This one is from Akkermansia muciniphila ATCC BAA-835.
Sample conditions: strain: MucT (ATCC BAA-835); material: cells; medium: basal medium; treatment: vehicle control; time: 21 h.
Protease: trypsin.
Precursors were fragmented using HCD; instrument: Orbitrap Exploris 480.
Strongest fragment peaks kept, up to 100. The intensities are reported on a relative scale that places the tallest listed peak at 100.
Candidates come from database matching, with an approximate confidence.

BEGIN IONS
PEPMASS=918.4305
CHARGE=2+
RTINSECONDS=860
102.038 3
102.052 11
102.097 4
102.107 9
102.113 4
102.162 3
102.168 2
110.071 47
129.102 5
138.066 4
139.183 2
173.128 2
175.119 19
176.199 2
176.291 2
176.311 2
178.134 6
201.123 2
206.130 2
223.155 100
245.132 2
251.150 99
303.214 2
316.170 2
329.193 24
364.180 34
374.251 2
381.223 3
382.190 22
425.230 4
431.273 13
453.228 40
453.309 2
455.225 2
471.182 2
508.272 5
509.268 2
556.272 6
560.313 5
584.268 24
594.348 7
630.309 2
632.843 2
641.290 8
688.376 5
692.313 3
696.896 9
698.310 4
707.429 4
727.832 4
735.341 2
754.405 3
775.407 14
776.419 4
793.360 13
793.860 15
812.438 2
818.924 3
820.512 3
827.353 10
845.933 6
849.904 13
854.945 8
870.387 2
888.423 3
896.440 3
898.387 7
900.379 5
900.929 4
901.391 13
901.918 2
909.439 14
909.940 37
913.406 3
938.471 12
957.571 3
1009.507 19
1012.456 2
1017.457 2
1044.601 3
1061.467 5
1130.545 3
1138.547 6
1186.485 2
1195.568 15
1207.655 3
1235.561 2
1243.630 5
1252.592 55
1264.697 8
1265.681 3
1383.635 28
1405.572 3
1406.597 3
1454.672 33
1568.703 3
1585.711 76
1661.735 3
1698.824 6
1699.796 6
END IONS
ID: HIMAMGGEAYSQEGAKR
Reliability: 99%
Monoisotopic mass: 1834.8454 Da; Share of listed intensity explained: 72%; Backbone bonds with an ion: 16 of 16; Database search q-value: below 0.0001; Taxon: Akkermansia muciniphila; Order not fixed by the main ion series: none
Peak annotations: 223.155 is a2, 251.150 is b2, 1585.711 is y15, 1252.592 is y12, 110.071 is imm H, 453.228 is b4, 364.180 is b3-H2O, 1454.672 is y14, 1383.635 is y13, 584.268 is b5, 382.190 is b3, 175.119 is y1, 1009.507 is y9, 1195.568 is y11, 793.860 is y15²⁺+i, 775.407 is y7, 793.360 is y15²⁺, 849.904 is y16²⁺, 431.273 is y4, 938.471 is y8, 827.353 is b8, 641.290 is b6, 898.387 is b9, 556.272 is a5, 1138.547 is y10, 688.376 is y6, 560.313 is y5, 727.832 is y14²⁺, 698.310 is b7, 425.230 is a4, 1661.735 is b16, 692.313 is y13²⁺, 1405.572 is b13, 316.170 is int(IMA), 1235.561 is y12-NH3, 303.214 is y2, 245.132 is int(IM), 374.251 is y3